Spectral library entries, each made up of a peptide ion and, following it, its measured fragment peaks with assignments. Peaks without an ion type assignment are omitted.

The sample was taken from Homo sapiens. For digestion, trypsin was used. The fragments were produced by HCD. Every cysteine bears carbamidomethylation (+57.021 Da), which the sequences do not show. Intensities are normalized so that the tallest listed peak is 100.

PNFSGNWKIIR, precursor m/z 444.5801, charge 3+
BEGIN PEAKS
peak 112.087 5 <imm. R-17>
peak 120.081 100 <imm. F>
peak 158.092 6 <y1-17>
peak 159.092 57 <imm. W>
peak 175.119 51 <y1>
peak 184.108 20 <a2>
peak 207.113 16 <internal FS-28>
peak 212.103 45 <b2>
peak 217.097 15 <internal FS-18>
peak 234.124 56 <internal NF-28>
peak 235.106 9 <internal FS>
peak 259.104 6 <internal SGN>
peak 262.118 16 <internal NF>
peak 271.177 5 <y2-17>
peak 288.202 32 <y2>
peak 358.232 8 <y5(2+)>
peak 359.172 5 <b3>
peak 401.287 78 <y3>
peak 406.172 4 <internal NFSG>
peak 415.255 5 <y6(2+)>
peak 487.283 38 <y8(2+)>
peak 529.382 53 <y4>
peak 552.304 5 <y9-17(2+)>
peak 560.815 20 <y9(2+)>
peak 600.239 5 <b6-17>
peak 609.318 9 <y10-17(2+)>
peak 617.837 11 <y10(2+)>
peak 715.461 22 <y5>
peak 829.498 6 <y6>
peak 869.499 7 <y7-17>
peak 886.527 32 <y7>
peak 956.533 10 <y8-17>
peak 973.557 45 <y8>
END PEAKS
Chance of being right: 0.99

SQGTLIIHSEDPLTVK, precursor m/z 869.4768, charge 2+
BEGIN PEAKS
peak 101.071 7 <imm. Q>
peak 110.072 25 <imm. H>
peak 129.103 27 <y1-18>
peak 130.087 26 <y1-17>
peak 147.113 36 <y1>
peak 173.129 6 <internal TV-28>
peak 201.125 6 <internal TV>
peak 216.098 32 <b2>
peak 246.181 21 <y2>
peak 251.150 5 <internal IH>
peak 273.121 9 <b3>
peak 347.229 20 <y3>
peak 356.157 8 <b4-18>
peak 374.167 10 <b4>
peak 459.255 6 <a5>
peak 469.242 31 <b5-18>
peak 487.251 23 <b5>
peak 557.365 100 <y5>
peak 582.326 10 <b6-18>
peak 600.336 7 <b6>
peak 682.893 18 <y12(2+)>
peak 737.877 7 <b14-18(2+)>
peak 850.488 5 <b8>
peak 860.458 18 <parent-18(2+)>
peak 888.468 28 <y8>
peak 1025.525 59 <y9>
peak 1138.605 54 <y10>
peak 1181.570 47 <b11>
peak 1251.689 20 <y11>
peak 1475.730 8 <b14-17>
END PEAKS
Chance of being right: 0.99